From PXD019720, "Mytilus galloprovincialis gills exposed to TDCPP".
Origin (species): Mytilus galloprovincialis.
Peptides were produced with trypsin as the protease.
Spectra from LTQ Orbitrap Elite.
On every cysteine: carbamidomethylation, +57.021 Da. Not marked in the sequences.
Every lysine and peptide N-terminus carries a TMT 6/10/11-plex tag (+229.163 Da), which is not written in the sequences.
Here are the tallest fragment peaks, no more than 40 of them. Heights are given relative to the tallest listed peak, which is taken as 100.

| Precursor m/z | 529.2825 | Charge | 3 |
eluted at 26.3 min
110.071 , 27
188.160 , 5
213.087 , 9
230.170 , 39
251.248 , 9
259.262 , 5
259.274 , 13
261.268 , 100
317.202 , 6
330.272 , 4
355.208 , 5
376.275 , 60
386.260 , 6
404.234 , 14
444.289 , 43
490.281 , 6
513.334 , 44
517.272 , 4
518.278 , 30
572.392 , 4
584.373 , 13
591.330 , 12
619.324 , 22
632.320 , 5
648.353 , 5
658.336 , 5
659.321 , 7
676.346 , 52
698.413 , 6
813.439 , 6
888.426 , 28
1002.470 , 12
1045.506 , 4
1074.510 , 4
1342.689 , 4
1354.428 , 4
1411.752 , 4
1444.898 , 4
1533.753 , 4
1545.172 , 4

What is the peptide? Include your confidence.
SSNTGPDNAHK
Posterior probability: 0.99

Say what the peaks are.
[(376.275, "y1"), (513.334, "y2"), (584.373, "y3"), (698.413, "y4"), (813.439, "y5"), (317.202, "b1"), (404.234, "b2"), (518.278, "b3"), (619.324, "b4"), (676.346, "b5"), (888.426, "b7"), (1002.470, "b8"), (658.336, "b5-H2O"), (659.321, "b5-NH3"), (490.281, "a3"), (591.330, "a4"), (648.353, "a5"), (213.087, "internal PD"), (110.071, "immonium H"), (230.170, "intact tag")]

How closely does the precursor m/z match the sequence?
The error is -0.3 ppm relative to the theoretical m/z of 529.2827.